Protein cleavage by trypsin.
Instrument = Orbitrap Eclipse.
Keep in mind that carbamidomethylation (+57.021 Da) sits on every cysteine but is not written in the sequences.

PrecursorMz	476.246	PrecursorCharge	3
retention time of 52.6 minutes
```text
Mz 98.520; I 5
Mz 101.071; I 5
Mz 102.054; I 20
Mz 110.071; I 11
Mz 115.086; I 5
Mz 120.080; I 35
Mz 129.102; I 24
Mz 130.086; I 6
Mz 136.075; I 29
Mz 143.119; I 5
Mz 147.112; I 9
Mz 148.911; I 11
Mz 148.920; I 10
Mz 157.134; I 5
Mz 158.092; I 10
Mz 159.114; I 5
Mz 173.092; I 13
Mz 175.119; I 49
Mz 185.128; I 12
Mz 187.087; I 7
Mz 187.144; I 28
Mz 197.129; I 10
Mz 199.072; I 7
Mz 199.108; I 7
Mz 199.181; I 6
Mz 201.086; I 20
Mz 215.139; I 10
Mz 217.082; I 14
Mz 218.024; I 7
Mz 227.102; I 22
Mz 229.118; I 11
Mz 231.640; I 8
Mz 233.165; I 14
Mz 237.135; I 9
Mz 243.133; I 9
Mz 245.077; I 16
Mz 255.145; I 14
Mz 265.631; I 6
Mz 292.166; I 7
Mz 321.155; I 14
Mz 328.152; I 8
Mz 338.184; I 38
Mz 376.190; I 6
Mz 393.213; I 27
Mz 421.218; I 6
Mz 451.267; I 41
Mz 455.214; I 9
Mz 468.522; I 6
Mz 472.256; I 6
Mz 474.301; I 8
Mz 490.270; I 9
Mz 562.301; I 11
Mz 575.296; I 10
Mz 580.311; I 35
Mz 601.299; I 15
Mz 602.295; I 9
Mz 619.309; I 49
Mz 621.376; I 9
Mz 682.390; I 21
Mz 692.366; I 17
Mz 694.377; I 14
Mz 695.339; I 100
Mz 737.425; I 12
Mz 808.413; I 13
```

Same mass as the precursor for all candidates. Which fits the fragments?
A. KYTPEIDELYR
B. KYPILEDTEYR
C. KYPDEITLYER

Candidate A: KYTPEIDELYR.

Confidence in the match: very high, 99%
Annotation:
175.119,y1
338.184,y2
451.267,y3
580.311,y4
695.339,y5
808.413,y6
292.166,b2
393.213,b3
490.270,b4
619.309,b5
158.092,y1-NH3
321.155,y2-NH3
562.301,y4-H2O
376.190,b3-NH3
472.256,b4-H2O
601.299,b5-H2O
199.108,internal TP
215.139,internal EI-CO
217.082,internal DE-CO
227.102,internal PE
229.118,internal ID
243.133,internal EI
245.077,internal DE
328.152,internal TPE
455.214,internal PEID
102.054,Imm-E
136.075,Imm-Y